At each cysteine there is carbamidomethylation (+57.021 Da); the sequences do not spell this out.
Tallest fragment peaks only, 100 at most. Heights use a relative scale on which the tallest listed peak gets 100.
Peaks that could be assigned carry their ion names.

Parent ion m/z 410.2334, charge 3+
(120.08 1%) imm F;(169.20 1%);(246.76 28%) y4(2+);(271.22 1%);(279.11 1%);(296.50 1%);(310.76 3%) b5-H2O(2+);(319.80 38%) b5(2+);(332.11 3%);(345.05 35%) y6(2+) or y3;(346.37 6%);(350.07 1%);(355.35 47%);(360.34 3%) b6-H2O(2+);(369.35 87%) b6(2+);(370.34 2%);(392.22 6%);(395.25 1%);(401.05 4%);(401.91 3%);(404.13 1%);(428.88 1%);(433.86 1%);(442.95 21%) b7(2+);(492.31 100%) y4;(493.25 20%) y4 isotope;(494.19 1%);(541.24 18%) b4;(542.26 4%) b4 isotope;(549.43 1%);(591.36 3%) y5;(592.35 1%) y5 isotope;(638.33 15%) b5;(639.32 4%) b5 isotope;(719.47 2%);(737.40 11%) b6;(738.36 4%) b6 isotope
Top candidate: KWPEPVFGRL
Est. probability: 99%
Runners-up: nothing close
Formula: C60H89N15O13
Calculated monoisotopic mass: 1227.6764 Da
Precursor error: +1.6 ppm
Intensity explained: 82%
Cleavages seen: 4 of 9
Source protein: Mannan-binding lectin serine protease 2 (MASP2, O00187)
Residues: 21-30
Stretches of unproven order: K1-E4, G8-L10

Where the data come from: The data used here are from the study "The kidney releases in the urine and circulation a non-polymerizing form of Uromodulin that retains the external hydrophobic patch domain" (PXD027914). Sampled organism(s): Homo sapiens. The sample: method: Orbitrap Fusion Lumos, chymotrypsin digest, CID. The protease used was chymotrypsin. The technique used to fragment the peptides was CID. Low-resolution MS/MS; allow 0.5 m/z on fragment masses.